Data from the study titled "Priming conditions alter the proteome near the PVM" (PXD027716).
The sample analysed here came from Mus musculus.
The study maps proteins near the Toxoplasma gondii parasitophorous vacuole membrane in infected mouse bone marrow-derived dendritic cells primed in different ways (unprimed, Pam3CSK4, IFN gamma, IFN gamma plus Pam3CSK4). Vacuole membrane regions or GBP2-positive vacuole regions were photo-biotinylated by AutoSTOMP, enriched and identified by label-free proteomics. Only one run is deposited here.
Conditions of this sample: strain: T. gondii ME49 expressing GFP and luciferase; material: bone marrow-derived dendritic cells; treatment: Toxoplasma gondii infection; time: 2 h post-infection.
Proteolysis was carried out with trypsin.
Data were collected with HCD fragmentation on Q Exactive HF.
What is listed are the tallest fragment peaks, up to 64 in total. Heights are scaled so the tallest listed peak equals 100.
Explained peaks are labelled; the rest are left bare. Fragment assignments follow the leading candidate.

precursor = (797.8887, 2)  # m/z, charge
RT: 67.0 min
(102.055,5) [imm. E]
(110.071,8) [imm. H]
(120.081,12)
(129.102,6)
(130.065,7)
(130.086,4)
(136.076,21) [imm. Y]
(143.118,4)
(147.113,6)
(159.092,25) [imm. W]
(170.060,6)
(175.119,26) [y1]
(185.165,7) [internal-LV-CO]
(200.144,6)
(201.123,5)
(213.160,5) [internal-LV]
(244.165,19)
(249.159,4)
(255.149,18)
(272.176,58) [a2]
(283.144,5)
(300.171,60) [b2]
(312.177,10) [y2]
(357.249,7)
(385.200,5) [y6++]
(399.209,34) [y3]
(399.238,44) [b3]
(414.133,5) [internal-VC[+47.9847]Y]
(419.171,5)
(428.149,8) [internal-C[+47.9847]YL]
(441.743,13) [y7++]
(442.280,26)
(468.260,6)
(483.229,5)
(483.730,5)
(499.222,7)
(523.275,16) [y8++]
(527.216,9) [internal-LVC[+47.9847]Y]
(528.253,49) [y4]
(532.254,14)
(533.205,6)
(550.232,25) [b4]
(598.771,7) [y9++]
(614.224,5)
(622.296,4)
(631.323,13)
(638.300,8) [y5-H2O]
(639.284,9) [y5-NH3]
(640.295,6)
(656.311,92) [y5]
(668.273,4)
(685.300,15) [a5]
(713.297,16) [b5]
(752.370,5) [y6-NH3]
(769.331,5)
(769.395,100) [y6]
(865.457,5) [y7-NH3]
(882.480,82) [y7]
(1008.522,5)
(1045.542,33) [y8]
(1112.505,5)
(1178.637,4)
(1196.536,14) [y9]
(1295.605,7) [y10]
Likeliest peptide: WLVC[+47.9847]YLLQESHR (high, 90%)
PTMs: trioxidation on C4 | Formula: C71H107N19O21S | Error: +1.2 ppm | Species: Mus musculus | Observed mass: 1593.763 Da | Order not shown by the fragments: W1-L2